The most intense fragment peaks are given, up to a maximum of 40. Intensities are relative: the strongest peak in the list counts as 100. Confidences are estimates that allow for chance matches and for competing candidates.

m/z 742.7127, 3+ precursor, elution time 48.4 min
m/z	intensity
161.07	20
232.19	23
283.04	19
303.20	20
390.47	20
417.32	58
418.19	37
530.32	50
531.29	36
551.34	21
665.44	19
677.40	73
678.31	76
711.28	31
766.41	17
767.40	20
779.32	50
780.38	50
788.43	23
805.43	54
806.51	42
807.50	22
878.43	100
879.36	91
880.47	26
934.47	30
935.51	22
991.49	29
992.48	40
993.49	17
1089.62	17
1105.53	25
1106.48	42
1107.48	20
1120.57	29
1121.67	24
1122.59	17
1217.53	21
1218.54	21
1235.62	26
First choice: KNSSIIGDYKQIC(+57.02)SQLSER
Estimated confidence: 70%
Identified fragments: y7 = 879.36 | b4 or y10^3 = 417.32 | b5 = 530.32 | b10 = 1106.48 | y8 = 992.48 | y9 = 1120.57 | y7+i = 880.47 | y9+i = 1121.67 | b10+i = 1107.48 | b12-H2O^2 = 665.44 | y8+i = 993.49

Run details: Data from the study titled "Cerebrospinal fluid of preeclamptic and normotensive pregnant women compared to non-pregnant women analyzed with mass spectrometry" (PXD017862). This one is from Homo sapiens. Experimental condition: material: cerebrospinal fluid; clinical group: preeclampsia. Protein cleavage by trypsin. Acquisition instrument: Orbitrap Fusion Lumos. MS2 resolution: low (0.5 m/z tolerance).